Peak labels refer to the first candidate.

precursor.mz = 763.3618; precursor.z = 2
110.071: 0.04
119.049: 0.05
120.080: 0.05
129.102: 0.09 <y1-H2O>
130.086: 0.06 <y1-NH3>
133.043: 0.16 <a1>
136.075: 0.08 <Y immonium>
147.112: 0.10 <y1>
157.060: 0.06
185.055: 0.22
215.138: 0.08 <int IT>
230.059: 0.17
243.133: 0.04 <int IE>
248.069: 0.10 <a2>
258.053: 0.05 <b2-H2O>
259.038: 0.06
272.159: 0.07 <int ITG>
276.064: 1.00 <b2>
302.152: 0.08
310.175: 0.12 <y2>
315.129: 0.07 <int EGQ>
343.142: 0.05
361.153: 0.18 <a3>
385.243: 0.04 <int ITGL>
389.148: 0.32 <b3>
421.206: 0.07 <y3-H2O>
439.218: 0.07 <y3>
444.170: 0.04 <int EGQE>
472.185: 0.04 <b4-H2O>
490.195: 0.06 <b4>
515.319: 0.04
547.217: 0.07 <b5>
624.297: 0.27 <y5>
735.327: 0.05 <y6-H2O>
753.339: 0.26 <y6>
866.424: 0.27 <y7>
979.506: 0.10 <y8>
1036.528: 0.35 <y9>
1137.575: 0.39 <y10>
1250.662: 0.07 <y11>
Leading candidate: C[+57.0215]DITGLIEGQEYK, probability 99%
Molecular formula: C65H104N16O24S
Share of listed intensity explained: 85%
Bond coverage: 10 of 12
Protein match: Titin (Ttn, A2ASS6)
Residues: 17043-17055
Observed mass: 1524.709 Da

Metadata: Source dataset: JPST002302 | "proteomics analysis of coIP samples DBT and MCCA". The sample analysed here came from Mus musculus. The sample was digested using trypsin. Run on Q Exactive, fragmented with HCD.